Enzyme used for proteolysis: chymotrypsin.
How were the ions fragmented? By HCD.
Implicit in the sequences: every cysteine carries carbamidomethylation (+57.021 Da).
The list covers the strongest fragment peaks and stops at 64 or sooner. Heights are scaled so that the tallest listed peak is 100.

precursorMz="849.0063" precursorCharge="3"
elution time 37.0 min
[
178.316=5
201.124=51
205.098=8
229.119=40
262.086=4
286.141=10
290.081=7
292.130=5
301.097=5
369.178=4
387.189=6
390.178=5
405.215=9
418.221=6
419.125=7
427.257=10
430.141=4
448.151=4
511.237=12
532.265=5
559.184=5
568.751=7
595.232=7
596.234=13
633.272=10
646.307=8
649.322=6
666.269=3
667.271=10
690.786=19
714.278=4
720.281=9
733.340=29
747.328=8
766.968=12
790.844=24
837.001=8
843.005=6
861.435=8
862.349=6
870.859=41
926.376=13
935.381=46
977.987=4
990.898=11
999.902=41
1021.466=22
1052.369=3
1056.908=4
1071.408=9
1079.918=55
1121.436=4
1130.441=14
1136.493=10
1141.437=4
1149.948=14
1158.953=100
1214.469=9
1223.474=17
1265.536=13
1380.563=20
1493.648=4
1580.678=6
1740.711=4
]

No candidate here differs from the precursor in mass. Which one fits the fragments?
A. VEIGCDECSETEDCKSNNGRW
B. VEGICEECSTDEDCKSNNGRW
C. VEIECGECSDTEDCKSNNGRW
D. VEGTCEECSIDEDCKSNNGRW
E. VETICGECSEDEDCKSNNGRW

VEGTCEECSIDEDCKSNNGRW, choice D. In terms of matched b and y ions, the counts are 15 for A, 19 for B, 15 for C, 30 for D and 17 for E.

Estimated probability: 99%
Explained peaks:
201.124	a2
205.098	y1
229.119	b2
262.086	internal-TC
286.141	b3
290.081	internal-CE
369.178	b4-H2O
387.189	b4
418.221	y3
419.125	internal-CEE
448.151	internal-EGTC
511.237	y8^2+
532.265	y4
568.751	y9^2+
633.272	y10^2+
646.307	y5
690.786	y11^2+
733.340	y6
747.328	y12^2+
790.844	y13^2+
843.005	precursor-H2O^3+
861.435	y7
862.349	y14-NH3^2+
870.859	y14^2+
926.376	y15-H2O^2+
935.381	y15^2+
990.898	y16-H2O^2+
999.902	y16^2+
1021.466	y8
1052.369	b9
1071.408	y17-NH3^2+
1079.918	y17^2+
1121.436	y18-H2O^2+
1130.441	y18^2+
1136.493	y9
1149.948	y19-H2O^2+
1158.953	y19^2+
1214.469	y20-H2O^2+
1223.474	y20^2+
1265.536	y10
1380.563	y11
1493.648	y12
1580.678	y13
1740.711	y14